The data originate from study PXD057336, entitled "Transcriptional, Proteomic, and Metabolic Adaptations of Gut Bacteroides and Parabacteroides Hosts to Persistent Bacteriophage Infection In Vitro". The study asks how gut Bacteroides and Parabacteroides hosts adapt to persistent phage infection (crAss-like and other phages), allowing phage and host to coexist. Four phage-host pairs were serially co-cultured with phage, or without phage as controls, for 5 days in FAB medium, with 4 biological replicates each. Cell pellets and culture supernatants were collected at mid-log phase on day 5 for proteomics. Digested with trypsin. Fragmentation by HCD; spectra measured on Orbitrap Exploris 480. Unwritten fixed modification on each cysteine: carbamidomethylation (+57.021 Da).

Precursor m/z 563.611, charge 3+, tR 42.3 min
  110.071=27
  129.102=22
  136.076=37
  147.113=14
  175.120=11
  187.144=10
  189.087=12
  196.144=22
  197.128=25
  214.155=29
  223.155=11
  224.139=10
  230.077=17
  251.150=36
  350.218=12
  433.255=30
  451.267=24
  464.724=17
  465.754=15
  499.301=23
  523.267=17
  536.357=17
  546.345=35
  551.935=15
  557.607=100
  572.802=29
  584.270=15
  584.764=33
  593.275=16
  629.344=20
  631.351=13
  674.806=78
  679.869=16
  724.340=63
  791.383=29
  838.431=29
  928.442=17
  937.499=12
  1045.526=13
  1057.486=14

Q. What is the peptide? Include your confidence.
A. QIVYQEHCNQLTR (99%)

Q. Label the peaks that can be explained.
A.
Imm-H: 110.071
Imm-Y: 136.076
y1: 175.120
a2: 214.155
b2-H2O: 224.139
y7 2+: 464.724
y4-H2O: 499.301
parent-H2O 3+: 557.607
y9-H2O 2+: 584.270
y9-NH3 2+: 584.764
y9 2+: 593.275
y5: 631.351
y10 2+: 674.806
y11 2+: 724.340
y6: 791.383
y7: 928.442
y8: 1057.486

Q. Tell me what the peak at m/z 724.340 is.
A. The ion at m/z 724.340 is y11 2+, corresponding to the last 11 residues (VYQEHCNQLTR), charge 2+.

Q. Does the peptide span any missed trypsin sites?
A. None were missed.